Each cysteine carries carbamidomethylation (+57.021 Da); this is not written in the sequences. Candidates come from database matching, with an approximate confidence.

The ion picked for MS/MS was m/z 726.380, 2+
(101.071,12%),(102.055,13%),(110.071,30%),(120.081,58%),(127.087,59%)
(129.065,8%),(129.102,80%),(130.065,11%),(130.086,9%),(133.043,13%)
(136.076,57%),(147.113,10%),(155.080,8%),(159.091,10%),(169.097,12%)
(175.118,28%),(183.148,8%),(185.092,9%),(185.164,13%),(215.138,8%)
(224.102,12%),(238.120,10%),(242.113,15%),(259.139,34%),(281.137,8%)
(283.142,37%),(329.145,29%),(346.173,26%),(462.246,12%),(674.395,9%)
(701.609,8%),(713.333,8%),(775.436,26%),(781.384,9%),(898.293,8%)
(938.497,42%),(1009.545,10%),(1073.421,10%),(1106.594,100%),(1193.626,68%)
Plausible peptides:
1. [Carbamyl]-SKSPAYTLVWTR - highly likely, 90%
Mods: carbamylation on the N-terminus; Formula: C66H102N18O19; Calculated monoisotopic mass: 1450.7569 Da; Source protein: Basement membrane-specific heparan sulfate proteoglycan core protein (HSPG2, P98160); Neutral mass: 1450.745 Da; Stretches of unproven order: S1-K2, L8-V9, W10-T11
Peak assignments:
ion	m/z
imm. Y	136.076
imm. W	159.091
int(PA)	169.097
y1	175.118
int(SP)	185.092
int(TL)	215.138
b2-NH3	242.113
b2	259.139
b3-NH3	329.145
b3	346.173
y3	462.246
y5	674.395
y6	775.436
y7	938.497
y8	1009.545
y9	1106.594
y10	1193.626

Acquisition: Source species: Homo sapiens. Digested with trypsin. Note that fragmentation was by HCD.